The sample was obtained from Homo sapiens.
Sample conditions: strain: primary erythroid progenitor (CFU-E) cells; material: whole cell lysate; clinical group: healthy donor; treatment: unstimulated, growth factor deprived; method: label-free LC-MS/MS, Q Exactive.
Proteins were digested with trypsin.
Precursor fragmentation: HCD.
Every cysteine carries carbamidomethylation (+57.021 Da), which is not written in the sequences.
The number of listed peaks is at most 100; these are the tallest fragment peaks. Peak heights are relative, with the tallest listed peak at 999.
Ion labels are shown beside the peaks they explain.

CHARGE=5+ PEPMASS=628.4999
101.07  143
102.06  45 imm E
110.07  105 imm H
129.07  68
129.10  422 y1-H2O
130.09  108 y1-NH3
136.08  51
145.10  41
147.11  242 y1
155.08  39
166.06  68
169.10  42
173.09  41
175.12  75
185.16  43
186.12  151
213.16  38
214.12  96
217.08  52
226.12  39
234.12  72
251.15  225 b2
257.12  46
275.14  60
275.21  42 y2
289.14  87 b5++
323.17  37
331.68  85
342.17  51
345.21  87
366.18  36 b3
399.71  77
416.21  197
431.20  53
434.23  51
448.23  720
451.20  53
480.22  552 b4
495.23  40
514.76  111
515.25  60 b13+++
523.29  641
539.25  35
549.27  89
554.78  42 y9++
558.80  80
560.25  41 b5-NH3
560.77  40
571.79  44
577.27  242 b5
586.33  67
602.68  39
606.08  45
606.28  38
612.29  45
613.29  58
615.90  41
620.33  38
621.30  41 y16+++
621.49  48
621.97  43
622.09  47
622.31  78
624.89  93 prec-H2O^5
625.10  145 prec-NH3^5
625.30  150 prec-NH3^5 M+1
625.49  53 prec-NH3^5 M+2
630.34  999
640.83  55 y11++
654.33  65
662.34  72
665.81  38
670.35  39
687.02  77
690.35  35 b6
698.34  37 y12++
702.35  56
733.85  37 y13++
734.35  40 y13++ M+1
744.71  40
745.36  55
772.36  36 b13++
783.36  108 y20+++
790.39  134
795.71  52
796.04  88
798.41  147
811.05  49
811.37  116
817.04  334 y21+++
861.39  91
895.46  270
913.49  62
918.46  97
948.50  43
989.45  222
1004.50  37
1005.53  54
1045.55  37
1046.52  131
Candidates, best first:
#1 LHDNPLTDENKEHEADTANM(ox)SDKELKK (almost certain)
Modifications: oxidation on M20; Calculated mass: 3137.4571 Da; Error: +1.9 ppm; Bond coverage: 14 of 26; Source protein: N-alpha-acetyltransferase 15, NatA auxiliary subunit (NAA15, Q9BXJ9); Protein positions: 568-594; Taxon: Homo sapiens